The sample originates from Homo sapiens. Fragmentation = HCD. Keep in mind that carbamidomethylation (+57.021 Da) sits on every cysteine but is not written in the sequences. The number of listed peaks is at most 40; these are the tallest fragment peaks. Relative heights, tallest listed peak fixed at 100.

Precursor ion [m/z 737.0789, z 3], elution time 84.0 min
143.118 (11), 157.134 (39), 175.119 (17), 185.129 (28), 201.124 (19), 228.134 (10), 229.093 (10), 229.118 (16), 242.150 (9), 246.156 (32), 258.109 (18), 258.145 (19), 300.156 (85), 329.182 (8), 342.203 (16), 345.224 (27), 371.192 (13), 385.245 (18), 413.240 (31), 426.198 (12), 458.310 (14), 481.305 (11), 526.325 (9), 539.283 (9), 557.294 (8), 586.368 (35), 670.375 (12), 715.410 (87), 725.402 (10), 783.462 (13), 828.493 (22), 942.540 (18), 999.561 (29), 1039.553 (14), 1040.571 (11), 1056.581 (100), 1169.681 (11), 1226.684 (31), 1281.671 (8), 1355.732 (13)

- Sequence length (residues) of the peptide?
  It has 22 residues.

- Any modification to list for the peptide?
  No, nothing to report.

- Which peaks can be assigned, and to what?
  175.119 (y1 +R); 246.156 (y2 +A); 345.224 (y3 +V); 458.310 (y4 +L); 586.368 (y5 +Q); 715.410 (y6 +E); 828.493 (y7 +I); 942.540 (y8 +N); 999.561 (y9 +G); 1056.581 (y10 +G); 1226.684 (y12 +GL); 1355.732 (y13 +E); 185.129 (b2 +AL); 300.156 (b3 +D); 413.240 (b4 +L); 526.325 (b5 +L); 670.375 (b7 +SG); 783.462 (b8 +L); 1040.571 (b11 +AEG); 1039.553 (y10-NH3); 157.134 (a2); 385.245 (a4); 201.124 (internal-LS); 228.134 (internal-NI); 229.093 (internal-GGN); 229.118 (internal-LD); 242.150 (internal-QL); 258.109 (internal-EQ); 258.145 (internal-LSG); 329.182 (internal-SGLA); 342.203 (internal-LDL); 371.192 (internal-IEQ)

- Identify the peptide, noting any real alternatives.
    ALDLLSGLAEGLGGNIEQLVAR	secure

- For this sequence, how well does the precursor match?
  With a calculated m/z of 737.0777, the error comes to +1.6 ppm.

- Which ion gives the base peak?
  That's y10 at m/z 1056.581, in other words the last 10 residues (GGNIEQLVAR), charge 1+.